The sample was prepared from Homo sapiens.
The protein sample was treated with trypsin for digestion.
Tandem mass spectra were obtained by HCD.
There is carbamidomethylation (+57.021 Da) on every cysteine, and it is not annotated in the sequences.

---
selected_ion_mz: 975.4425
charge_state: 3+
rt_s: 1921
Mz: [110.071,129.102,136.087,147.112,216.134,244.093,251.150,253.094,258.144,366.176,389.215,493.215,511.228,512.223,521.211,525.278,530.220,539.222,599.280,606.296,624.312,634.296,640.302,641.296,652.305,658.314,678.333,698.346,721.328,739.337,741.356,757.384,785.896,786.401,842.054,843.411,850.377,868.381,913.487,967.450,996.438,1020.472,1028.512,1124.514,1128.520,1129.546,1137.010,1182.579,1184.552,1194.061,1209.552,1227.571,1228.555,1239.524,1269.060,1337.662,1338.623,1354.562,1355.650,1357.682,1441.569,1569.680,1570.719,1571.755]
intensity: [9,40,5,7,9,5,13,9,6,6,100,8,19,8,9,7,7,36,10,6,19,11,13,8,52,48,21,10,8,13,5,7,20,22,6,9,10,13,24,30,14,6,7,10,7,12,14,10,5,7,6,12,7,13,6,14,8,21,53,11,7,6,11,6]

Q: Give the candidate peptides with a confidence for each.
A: ASQDHLSEQGADDSKPETDRVPGDGGQK, near certain, 99%

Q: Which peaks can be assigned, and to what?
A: 110.071 imm(H), 129.102 y_1-18, 147.112 y_1, 216.134 internal SK, 244.093 internal QD, 251.150 internal HL, 253.094 internal DH, 258.144 y_2-17, 366.176 internal DHL, 389.215 y_4, 511.228 a_5, 521.211 b_5-18, 539.222 b_5, 599.280 internal PETDR, 624.312 a_6, 634.296 b_6-18, 640.302 y_7-18, 641.296 y_7-17, 652.305 b_6, 658.314 y_7, 678.333 y_13^2, 698.346 internal PETDRV, 721.328 b_7-18, 739.337 b_7, 757.384 y_8, 785.896 y_15^2, 786.401 y_15^2 13C, 843.411 y_16^2, 850.377 b_8-18, 868.381 b_8, 913.487 y_9, 996.438 b_9, 1020.472 y_20-17^2, 1028.512 y_10, 1137.010 y_22^2, 1184.552 y_23-18^2, 1239.524 b_12, 1338.623 y_13-17, 1354.562 b_13, 1355.650 y_13, 1441.569 b_14, 1569.680 b_15

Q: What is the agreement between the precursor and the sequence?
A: Computed m/z 975.4466, giving -4.2 ppm error.

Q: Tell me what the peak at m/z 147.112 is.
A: mz=147.112; ion=y_1; description=the last residue (K), charge 1+

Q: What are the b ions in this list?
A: b5, b6, b7, b8, b9, b12, b13, b14 and b15.